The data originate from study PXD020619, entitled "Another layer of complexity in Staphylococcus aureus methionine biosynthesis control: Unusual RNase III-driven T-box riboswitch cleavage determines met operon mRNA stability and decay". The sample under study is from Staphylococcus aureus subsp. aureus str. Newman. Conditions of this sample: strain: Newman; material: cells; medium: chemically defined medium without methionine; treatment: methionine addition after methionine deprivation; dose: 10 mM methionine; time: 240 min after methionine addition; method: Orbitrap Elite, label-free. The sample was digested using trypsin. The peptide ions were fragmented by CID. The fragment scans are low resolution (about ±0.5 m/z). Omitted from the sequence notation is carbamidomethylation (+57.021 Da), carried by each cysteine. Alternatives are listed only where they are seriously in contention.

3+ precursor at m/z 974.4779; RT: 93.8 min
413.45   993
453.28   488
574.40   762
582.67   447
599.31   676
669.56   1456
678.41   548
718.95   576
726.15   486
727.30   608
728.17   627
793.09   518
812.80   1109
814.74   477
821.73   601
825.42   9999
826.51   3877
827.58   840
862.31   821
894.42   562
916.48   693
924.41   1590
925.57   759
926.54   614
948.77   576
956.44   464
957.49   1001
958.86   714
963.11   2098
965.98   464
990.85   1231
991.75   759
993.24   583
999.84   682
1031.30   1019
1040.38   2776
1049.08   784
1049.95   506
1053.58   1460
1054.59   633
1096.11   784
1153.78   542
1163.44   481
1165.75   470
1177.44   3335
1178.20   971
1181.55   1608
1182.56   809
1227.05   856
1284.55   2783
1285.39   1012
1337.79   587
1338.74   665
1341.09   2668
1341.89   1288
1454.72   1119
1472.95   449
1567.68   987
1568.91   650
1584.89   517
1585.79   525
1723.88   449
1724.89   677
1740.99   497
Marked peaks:
mz,ion
599.31,y5+
825.42,y7+ +PE
924.41,y8+ +V
1053.58,y9+ +E
1181.55,y10+ +Q
1337.79,y12+ +GV
669.56,y12++
726.15,y13++ +I
1031.30,y19++
1177.44,y21++ +YE
1227.05,y22++ +V
1284.55,y23++ +D
1341.09,y24++ +I
1584.89,b14+
793.09,b14++
821.73,b15++ +G
1740.99,b16+ +V
999.84,b18++ +QE
1049.08,b19++ +V
957.49,y18-H2O++
453.28,b4-NH3+
1454.72,b13-NH3+
1723.88,b16-NH3+
413.45,y3+ or y7++
826.51,y7+ isotope
925.57,y8+ isotope
1054.59,y9+ isotope
1182.56,y10+ isotope
1585.79,b14+ isotope
What it could be:
1. QLIDVYEETGHSVIGVQEVPEADTHR: 99%
Mods: none
Chemical formula: C126H197N35O45
Calculated mass: 2920.4203 Da
Mass error: -2.9 ppm
Explained intensity: 61%
Bonds covered: 13 of 25
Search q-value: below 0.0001
Protein: UTP--glucose-1-phosphate uridylyltransferase (gtaB, Q99RD4)
Location: 144-169
Protein's organism: Staphylococcus aureus